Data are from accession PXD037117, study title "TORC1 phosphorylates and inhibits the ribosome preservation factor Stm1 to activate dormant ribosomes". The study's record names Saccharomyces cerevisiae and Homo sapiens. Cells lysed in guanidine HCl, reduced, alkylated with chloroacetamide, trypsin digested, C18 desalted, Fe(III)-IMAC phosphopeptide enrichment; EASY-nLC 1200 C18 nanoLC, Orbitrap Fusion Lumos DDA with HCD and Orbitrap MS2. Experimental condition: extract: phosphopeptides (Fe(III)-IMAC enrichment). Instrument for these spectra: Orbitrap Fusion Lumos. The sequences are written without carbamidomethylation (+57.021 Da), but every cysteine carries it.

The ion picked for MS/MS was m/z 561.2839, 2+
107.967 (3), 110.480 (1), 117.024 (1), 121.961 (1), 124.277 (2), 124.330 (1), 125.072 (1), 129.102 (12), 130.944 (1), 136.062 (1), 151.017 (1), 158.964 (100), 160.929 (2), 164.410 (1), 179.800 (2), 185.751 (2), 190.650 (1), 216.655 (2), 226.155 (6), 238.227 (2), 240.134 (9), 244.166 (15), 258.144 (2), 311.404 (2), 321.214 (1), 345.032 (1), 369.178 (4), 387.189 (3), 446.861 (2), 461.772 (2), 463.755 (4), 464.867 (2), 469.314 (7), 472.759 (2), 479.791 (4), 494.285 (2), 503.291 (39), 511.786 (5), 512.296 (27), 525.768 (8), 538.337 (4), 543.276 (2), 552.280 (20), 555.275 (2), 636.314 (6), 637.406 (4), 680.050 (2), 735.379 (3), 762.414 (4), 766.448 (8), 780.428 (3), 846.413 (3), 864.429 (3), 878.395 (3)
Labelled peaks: y1-H2O (129.102), y2-H2O (226.155), b2-H2O (240.134), y2 (244.166), b2 (258.144), b3-H2O (369.178), b3 (387.189), y4 (469.314), parent-H3PO4++ (512.296), y5-H3PO4 (538.337), parent-H2O++ (552.280), b5-H3PO4 (555.275), y5 (636.314), y6-H3PO4 (637.406), y6 (735.379), y7-H3PO4 (766.448), b7-H3PO4 (780.428), y7-H2O (846.413), y7 (864.429), b7 (878.395)
Best match: EKEVS(ph)PKPK
Confidence in the match: 99%
Modifications: phosphorylation on S5
Elemental formula: C46H81N12O18P
Order not shown by the fragments: E1-K2, P6-K7, P8-K9